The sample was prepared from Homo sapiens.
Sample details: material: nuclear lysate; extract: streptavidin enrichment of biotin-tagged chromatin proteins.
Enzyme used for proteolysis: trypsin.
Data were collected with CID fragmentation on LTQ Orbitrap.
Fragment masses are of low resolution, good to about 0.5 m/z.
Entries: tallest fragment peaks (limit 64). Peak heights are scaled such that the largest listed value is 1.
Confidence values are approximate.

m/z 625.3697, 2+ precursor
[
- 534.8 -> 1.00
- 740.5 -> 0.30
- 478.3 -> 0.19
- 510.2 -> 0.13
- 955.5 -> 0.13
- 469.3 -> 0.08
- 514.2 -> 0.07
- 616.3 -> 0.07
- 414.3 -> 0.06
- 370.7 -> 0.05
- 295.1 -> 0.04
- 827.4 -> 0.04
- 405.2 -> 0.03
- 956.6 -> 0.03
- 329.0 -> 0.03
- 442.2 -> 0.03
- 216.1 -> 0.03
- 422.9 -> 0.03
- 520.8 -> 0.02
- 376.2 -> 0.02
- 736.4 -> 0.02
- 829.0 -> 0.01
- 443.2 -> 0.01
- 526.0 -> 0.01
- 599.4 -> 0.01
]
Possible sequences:
1. [TMT6plex]-NVALLSQLY (almost certain, 99%)
Mods: a TMT 6/10/11-plex tag on the N-terminus | Formula: C55[13C]4H97N12[15N]O16 | Calculated monoisotopic mass: 1248.7281 Da | Error: -2.6 ppm | Intensity explained: 35% | Specificity: one end was not made by the enzyme
Annotated peaks:
[
- 534.8 -> 1.00 <?>
- 740.5 -> 0.30 <b5>
- 478.3 -> 0.19 <?>
- 510.2 -> 0.13 <y4>
- 955.5 -> 0.13 <b7>
- 469.3 -> 0.08 <?>
- 514.2 -> 0.07 <b3>
- 616.3 -> 0.07 <parent-18(2+)>
- 414.3 -> 0.06 <?>
- 370.7 -> 0.05 <?>
- 295.1 -> 0.04 <y2>
- 827.4 -> 0.04 <b6>
- 405.2 -> 0.03 <y3-18>
- 956.6 -> 0.03 <b7 iso1>
- 329.0 -> 0.03 <?>
- 442.2 -> 0.03 <?>
- 216.1 -> 0.03 <?>
- 422.9 -> 0.03 <?>
- 520.8 -> 0.02 <?>
- 376.2 -> 0.02 <?>
- 736.4 -> 0.02 <y6>
- 829.0 -> 0.01 <?>
- 443.2 -> 0.01 <?>
- 526.0 -> 0.01 <?>
- 599.4 -> 0.01 <?>
]